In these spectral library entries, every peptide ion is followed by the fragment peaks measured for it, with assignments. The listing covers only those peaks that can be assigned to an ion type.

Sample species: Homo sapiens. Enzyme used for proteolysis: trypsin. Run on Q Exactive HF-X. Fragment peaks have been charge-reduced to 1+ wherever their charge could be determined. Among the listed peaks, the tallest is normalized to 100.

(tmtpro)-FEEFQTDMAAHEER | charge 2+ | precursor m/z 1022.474
110.072[19](imm H) 112.087[3](imm R-NH3) 120.081[4](imm F) 158.093[3](y1-NH3) 175.119[31](y1) 181.109[2](internal AH-CO)
209.103[4](internal AH) 267.109[9](internal HE) 304.162[26](y2) 305.214[15](tag ion) 338.146[3](internal AHE) 378.141[2](internal HEE-H2O)
396.151[2](internal HEE) 411.181[3](internal MAAH) 424.288[15](a1) 433.205[6](y3) 452.283[21](b1) 467.188[2](internal AHEE)
553.237[7](y4-NH3) 553.332[4](a2) 570.264[12](y4) 581.326[15](b2) 624.274[2](y5-NH3) 641.301[9](y5)
682.375[5](a3) 695.310[2](y6-NH3) 710.369[23](b3) 712.338[11](y6) 826.352[6](y7-NH3) 829.444[2](a4)
830.444[2](a4 13C) 843.378[100](y7) 857.437[9](b4) 941.380[5](y8-NH3) 958.405[8](y8) 985.495[4](b5)
1041.434[4](y9-H2O) 1059.453[13](y9) 1086.545[3](b6) 1169.491[4](y10-H2O) 1183.558[2](b7-H2O) 1187.511[10](y10)
1201.572[17](b7) 1332.615[6](b8) 1334.580[26](y11) 1403.649[8](b9) 1445.610[4](y12-H2O) 1463.623[17](y12)
1474.690[7](b10) 1575.653[3](y13-NH3) 1592.665[14](y13)
Confidence in the match: 99%

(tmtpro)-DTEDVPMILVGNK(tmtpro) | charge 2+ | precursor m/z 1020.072
197.128[2](internal VP) 201.106[3](internal PM-CO) 229.100[8](internal PM) 245.076[2](internal ED) 305.214[29](tag ion) 342.185[7](internal PMI)
420.241[19](b1) 451.320[40](y1) 455.269[7](internal PMIL) 521.288[4](b2) 554.339[3](internal PMILV) 565.364[9](y2)
622.342[2](a3) 622.385[38](y3) 650.334[8](b3) 721.453[20](y4) 747.348[3](b4-H2O) 765.359[100](b4)
834.537[22](y5) 836.432[9](a5) 864.428[55](b5) 947.618[5](y6) 961.476[2](b6) 1092.521[19](b7)
1175.714[27](y8) 1205.604[14](b8) 1274.783[5](y9) 1318.686[8](b9)
Confidence in the match: 99%